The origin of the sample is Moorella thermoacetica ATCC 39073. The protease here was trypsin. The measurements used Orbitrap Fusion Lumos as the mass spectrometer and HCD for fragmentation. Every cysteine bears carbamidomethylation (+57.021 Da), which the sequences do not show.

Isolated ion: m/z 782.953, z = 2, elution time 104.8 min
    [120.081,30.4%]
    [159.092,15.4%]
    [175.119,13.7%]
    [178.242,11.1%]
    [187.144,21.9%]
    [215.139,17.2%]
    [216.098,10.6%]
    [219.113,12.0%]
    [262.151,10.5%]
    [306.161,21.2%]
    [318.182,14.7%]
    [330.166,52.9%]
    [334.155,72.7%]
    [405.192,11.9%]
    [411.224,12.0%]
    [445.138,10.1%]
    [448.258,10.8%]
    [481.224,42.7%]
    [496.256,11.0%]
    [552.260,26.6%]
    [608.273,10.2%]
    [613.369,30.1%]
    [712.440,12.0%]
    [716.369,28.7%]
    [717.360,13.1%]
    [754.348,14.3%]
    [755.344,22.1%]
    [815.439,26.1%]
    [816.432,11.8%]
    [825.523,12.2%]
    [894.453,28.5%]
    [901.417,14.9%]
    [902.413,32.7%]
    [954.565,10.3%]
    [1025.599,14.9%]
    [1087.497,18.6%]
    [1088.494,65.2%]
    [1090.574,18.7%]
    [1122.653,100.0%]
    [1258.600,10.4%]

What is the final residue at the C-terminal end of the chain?
R, arginine.

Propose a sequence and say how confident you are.
1. TLDLPAELVPLVER (0.99)

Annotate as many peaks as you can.
175.119	y1
187.144	a2
215.139	b2
330.166	b3
411.224	int. LPAE
613.369	y5
712.440	y6
825.523	y7
954.565	y8
1025.599	y9
1122.653	y10

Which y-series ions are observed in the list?
y1, y5, y6, y7, y8, y9 and y10.

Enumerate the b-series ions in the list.
b2 and b3.

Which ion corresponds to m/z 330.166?
At m/z 330.166 the ion is b3, which denotes the first 3 residues (TLD), charge 1+.